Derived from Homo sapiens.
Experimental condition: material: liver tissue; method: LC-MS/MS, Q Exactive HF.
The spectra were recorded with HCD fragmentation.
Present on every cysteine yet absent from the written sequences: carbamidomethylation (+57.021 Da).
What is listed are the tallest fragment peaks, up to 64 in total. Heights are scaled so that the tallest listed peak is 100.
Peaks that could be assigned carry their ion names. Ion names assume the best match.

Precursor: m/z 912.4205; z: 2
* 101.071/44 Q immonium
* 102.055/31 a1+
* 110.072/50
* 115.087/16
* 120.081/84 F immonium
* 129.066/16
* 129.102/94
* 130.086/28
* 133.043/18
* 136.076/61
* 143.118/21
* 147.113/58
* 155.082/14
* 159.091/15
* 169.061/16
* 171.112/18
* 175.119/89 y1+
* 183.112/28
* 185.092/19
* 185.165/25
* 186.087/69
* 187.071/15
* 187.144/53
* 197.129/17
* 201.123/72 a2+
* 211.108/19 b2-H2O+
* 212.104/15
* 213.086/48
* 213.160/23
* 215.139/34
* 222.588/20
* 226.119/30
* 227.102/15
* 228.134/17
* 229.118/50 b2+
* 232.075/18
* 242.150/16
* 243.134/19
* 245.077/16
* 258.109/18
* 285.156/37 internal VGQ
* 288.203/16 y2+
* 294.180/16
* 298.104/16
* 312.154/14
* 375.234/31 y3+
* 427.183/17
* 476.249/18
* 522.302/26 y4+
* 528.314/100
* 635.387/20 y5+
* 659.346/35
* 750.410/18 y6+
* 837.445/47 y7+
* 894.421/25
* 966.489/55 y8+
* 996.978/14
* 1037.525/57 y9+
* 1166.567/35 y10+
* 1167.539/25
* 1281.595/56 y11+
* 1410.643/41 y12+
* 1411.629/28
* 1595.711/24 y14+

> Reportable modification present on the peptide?
No reportable modification.

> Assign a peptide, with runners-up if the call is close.
* EVGQEDEAESDIFSIR (secure, 99%)

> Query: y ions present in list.
y1, y2, y3, y4, y5, y6, y7, y8, y9, y10, y11, y12 and y14.

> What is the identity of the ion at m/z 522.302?
Ion: y4+. m/z: 522.302. Corresponds to the last 4 residues (FSIR), charge 1+.